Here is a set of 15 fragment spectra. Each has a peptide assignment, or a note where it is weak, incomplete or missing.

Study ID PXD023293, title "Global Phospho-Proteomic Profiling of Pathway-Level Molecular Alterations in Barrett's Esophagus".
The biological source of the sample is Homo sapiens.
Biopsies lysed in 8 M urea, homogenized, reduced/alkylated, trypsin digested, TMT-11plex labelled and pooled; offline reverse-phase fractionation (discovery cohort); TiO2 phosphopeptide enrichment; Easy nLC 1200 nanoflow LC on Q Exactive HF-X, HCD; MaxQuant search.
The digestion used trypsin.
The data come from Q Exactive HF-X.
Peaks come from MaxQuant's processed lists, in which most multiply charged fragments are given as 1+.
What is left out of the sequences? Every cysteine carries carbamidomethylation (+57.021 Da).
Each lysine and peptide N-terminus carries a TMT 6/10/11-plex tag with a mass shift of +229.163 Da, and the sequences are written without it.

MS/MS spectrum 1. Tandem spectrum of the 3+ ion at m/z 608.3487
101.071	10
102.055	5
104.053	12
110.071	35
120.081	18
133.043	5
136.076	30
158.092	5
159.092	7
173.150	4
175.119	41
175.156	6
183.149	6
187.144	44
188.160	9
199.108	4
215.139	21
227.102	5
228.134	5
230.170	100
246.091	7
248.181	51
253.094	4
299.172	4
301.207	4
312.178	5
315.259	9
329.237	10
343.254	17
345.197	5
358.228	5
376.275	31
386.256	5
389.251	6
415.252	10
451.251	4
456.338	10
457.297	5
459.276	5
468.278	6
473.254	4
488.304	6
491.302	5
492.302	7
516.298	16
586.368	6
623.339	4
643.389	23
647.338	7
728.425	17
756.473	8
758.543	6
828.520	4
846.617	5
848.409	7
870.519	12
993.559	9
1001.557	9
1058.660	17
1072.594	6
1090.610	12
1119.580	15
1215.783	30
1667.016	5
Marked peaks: no ion series assigned
Candidate: no confident match

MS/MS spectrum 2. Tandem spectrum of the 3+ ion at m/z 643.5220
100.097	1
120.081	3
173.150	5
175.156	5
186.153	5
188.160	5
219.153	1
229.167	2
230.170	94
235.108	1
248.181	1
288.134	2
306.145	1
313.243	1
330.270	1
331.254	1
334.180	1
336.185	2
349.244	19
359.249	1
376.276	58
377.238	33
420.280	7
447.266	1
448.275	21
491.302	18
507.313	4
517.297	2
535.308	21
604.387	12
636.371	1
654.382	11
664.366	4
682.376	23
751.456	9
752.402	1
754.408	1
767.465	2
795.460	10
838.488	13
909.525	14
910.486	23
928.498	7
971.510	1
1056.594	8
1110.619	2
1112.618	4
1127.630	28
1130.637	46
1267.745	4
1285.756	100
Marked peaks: no ion series assigned
Candidate: unassigned

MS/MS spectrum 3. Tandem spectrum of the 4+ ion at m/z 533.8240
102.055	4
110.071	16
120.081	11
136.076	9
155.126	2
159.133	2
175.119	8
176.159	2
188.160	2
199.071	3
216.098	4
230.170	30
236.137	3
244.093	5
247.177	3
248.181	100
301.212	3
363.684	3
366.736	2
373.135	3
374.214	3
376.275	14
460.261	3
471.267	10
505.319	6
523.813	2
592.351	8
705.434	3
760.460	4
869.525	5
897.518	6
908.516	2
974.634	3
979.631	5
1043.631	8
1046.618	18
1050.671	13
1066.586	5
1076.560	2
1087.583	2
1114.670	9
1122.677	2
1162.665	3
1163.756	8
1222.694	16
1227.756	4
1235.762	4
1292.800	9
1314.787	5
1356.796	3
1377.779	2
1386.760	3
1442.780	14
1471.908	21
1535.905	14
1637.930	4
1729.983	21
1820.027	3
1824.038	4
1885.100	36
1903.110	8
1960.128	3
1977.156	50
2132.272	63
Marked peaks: no ion series assigned
Candidate: not identified

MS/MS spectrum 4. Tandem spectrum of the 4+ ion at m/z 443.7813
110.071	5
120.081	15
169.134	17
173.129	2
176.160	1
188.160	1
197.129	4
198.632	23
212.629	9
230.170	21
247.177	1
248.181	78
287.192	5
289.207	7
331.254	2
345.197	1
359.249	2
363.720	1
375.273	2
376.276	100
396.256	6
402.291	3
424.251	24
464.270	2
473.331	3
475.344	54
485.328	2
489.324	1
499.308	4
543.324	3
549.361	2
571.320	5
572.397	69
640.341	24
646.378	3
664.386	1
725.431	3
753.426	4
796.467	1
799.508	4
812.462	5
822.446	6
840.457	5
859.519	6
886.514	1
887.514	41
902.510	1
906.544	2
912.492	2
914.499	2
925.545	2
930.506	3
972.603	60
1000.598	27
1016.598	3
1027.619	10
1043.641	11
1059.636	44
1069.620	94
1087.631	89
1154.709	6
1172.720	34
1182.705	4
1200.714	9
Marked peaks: no ion series assigned
Candidate: none found

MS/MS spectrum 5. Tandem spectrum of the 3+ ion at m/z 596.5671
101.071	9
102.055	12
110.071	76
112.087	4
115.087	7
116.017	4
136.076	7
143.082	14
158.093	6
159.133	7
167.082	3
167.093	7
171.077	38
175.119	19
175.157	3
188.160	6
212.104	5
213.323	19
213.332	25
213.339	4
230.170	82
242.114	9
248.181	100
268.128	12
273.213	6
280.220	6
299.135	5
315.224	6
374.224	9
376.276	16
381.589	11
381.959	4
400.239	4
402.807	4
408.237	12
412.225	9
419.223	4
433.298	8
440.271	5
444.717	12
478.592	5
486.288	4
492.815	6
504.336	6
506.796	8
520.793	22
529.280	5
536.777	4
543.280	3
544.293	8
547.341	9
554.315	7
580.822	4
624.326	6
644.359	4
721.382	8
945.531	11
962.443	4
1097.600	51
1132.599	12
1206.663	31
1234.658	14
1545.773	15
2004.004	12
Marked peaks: no ion series assigned
Candidate: no peptide assigned

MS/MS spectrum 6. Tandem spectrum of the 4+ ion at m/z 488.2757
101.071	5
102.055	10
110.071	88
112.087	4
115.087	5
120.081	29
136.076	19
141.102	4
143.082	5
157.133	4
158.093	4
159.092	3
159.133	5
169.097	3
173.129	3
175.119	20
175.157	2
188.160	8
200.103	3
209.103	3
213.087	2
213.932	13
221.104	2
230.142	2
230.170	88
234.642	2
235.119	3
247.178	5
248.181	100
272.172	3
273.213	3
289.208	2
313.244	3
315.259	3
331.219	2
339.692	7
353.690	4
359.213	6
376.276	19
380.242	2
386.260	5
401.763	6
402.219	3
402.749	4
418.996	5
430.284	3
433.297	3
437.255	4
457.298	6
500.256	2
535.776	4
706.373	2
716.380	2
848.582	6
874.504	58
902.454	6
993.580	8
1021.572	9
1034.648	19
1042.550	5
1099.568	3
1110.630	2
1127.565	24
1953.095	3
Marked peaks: no ion series assigned
Candidate: unknown

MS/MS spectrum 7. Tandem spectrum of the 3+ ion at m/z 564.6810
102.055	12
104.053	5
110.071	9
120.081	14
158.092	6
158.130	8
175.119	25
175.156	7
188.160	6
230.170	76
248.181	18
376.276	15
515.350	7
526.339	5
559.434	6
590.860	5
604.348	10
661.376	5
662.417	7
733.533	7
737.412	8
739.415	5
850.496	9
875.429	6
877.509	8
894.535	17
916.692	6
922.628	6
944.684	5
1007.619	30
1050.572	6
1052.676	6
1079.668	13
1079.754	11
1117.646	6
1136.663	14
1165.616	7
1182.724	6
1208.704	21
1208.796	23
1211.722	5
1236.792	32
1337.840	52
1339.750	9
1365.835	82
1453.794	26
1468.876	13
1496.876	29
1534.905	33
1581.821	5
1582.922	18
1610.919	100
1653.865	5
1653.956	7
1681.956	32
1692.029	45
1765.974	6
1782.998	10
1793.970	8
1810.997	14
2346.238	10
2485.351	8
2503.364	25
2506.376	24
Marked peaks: no ion series assigned
Candidate: no peptide assigned

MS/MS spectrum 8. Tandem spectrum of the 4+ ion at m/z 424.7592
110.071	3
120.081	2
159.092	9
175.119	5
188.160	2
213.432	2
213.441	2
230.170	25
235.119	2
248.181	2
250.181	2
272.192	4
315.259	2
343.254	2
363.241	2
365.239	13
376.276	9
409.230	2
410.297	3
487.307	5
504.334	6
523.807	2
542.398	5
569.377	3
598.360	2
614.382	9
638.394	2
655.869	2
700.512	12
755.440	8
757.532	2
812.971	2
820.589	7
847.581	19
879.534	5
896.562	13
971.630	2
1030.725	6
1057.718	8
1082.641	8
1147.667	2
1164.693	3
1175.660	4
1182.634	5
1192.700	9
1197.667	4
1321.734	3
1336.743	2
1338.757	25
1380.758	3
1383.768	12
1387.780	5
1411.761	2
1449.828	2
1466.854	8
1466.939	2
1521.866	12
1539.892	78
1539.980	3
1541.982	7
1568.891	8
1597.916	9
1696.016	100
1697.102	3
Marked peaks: no ion series assigned
Candidate: unknown

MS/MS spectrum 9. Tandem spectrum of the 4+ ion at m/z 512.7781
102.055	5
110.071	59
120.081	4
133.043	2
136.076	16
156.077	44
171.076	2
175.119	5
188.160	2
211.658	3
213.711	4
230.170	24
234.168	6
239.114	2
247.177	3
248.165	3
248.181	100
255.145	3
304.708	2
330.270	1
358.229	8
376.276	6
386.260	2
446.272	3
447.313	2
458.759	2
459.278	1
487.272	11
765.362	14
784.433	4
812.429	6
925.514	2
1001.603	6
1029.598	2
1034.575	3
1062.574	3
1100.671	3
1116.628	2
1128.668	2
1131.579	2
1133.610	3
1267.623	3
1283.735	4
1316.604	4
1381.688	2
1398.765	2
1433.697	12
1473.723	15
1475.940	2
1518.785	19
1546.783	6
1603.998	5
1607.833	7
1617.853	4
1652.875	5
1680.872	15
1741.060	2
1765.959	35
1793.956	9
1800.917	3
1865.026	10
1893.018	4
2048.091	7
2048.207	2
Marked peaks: no ion series assigned
Candidate: no confident match

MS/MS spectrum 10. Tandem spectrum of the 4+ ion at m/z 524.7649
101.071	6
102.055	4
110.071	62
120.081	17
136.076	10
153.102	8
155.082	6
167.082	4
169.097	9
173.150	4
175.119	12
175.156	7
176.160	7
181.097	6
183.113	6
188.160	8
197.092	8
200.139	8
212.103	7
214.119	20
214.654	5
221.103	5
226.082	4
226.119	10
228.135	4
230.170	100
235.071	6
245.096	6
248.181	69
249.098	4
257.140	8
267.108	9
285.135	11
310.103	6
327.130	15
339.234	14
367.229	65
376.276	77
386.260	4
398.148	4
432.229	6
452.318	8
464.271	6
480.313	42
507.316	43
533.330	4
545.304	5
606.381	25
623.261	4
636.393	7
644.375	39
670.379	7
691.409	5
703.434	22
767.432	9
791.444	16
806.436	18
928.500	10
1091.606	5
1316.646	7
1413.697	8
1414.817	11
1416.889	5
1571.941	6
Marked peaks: no ion series assigned
Candidate: no peptide assigned

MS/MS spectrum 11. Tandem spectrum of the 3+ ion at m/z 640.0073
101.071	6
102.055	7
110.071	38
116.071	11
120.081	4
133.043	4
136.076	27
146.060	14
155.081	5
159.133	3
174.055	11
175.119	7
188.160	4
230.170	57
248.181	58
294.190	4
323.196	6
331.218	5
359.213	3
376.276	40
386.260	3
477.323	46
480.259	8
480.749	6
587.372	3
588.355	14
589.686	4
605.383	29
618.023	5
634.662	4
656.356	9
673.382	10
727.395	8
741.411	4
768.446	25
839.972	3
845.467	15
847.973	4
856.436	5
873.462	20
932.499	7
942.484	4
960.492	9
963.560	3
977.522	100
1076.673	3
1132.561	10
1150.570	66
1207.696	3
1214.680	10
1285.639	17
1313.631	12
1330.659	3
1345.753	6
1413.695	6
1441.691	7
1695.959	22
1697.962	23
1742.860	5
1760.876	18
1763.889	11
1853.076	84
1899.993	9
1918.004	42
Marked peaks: no ion series assigned
Candidate: unassigned

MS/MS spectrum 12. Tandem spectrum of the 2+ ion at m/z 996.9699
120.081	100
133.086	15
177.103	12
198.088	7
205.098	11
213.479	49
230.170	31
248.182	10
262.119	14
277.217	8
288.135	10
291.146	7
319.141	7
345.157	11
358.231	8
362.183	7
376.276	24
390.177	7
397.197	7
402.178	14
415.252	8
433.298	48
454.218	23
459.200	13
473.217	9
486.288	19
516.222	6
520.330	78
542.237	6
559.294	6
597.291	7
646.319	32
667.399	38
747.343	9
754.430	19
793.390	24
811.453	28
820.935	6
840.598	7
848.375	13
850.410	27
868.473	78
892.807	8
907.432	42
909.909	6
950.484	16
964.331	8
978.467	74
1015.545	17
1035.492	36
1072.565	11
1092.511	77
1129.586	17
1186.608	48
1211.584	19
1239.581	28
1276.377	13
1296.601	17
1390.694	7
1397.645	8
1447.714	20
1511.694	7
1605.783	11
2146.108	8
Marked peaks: no ion series assigned
Candidate: unassigned

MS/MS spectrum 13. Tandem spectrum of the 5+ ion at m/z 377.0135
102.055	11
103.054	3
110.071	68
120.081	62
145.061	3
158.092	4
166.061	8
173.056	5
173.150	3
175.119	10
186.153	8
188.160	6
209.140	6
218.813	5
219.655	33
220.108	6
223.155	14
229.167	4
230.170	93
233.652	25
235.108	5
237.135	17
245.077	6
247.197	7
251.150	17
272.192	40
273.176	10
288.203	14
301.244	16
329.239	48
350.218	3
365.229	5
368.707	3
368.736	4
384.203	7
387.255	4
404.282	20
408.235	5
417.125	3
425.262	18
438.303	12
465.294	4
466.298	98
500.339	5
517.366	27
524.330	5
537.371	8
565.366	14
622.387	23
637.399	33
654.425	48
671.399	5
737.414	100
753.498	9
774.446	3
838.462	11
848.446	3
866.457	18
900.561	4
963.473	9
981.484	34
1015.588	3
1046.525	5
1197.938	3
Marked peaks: no ion series assigned
Candidate: not identified

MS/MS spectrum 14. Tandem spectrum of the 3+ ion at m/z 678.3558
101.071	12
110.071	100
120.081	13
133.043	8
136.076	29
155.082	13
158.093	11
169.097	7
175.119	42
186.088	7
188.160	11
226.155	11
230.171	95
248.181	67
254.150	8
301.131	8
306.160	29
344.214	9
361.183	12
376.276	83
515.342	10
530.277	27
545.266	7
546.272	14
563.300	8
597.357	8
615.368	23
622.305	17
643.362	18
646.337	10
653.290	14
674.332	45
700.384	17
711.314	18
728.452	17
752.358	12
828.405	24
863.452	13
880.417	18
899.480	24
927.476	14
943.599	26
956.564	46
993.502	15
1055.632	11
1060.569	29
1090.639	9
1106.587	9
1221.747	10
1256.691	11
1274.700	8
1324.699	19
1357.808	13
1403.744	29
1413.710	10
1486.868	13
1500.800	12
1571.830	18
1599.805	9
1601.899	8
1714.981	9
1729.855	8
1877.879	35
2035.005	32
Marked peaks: no ion series assigned
Candidate: none found

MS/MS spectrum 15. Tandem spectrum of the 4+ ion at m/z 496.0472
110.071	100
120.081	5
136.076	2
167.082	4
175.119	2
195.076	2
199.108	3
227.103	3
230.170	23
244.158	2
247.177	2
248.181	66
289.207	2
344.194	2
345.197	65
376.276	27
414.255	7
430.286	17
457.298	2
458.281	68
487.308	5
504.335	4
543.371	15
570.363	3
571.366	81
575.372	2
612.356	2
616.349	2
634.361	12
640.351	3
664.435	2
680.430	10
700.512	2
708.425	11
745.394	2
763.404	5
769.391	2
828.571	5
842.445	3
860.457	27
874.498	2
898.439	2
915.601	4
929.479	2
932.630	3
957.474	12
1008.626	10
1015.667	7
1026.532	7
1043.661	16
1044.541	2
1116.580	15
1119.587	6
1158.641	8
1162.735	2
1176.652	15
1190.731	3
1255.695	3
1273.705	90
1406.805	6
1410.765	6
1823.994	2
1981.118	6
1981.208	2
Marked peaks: 120.081 (imm. F), 230.170 (whole tag), 244.158 (y2-NH3 2+), 376.276 (y1), 487.308 (y2-NH3), 504.335 (y2), 575.372 (y3), 700.512 (b2), 828.571 (b3), 915.601 (b4), 1015.667 (a5), 1043.661 (b5), 1162.735 (a6), 1190.731 (b6), 1406.805 (b8)
Candidate: KIQSQFTDAQK, probable, 90%